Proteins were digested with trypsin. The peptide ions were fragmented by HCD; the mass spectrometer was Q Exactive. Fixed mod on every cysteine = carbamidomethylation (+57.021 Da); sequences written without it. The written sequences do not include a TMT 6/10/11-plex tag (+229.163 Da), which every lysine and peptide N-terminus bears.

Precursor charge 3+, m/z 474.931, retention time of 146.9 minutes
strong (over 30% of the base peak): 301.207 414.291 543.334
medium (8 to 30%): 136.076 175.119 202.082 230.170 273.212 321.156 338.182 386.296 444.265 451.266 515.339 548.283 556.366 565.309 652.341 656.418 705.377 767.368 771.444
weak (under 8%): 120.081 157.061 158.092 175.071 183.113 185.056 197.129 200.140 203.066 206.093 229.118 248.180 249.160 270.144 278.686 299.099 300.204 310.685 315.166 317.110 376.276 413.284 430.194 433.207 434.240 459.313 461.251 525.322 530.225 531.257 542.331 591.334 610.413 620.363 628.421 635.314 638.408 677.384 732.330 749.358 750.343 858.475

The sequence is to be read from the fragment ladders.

A neutral mass of 1421.771 Da follows from the precursor at m/z 474.931 with charge 3+.

The y ladder begins at 19.018 (water plus a proton) and is read from the C-terminus:
y1 175.119: +156.101 = R
y2 338.182: +163.063 = Y
y3 451.266: +113.084 = L/I
y4 565.309: +114.043 = N
y5 652.341: +87.032 = S
y6 767.368: +115.027 = D
From the last y ion up to MH+: 655.41 = an unresolved gap

b-ion ladder, read starting at the N-terminus, from a single proton (1.007):
b1 301.207: +300.200 = A with the terminal +229.16
b2 414.291: +113.084 = L/I
b3 543.334: +129.043 = E
b4 656.418: +113.084 = L/I
b5 771.444: +115.026 = D
b6 858.475: +87.031 = S

Calculated mass 1421.772 Da; matched peptide ALELDSNLYR. Note that the steps do not separate L from I.

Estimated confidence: 0.99
Assignments: 175.119 (y(1)), 338.182 (y(2)), 451.266 (y(3)), 565.309 (y(4)), 652.341 (y(5)), 767.368 (y(6)), 301.207 (b(1)), 414.291 (b(2)), 543.334 (b(3)), 656.418 (b(4)), 771.444 (b(5)), 858.475 (b(6)), 158.092 (y(1)-NH3), 321.156 (y(2)-NH3), 434.240 (y(3)-NH3), 548.283 (y(4)-NH3), 635.314 (y(5)-NH3), 749.358 (y(6)-H2O), 750.343 (y(6)-NH3), 525.322 (b(3)-H2O), 638.408 (b(4)-H2O), 273.212 (a(1)), 386.296 (a(2)), 515.339 (a(3)), 628.421 (a(4)), 175.071 (internal-DS-CO), 185.056 (internal-DS-H2O), 202.082 (internal-SN), 203.066 (internal-DS), 229.118 (internal-LD), 299.099 (internal-DSN-H2O), 315.166 (internal-SNL), 317.110 (internal-DSN), 430.194 (internal-LDSN), 136.076 (imm Y), 230.170 (intact tag)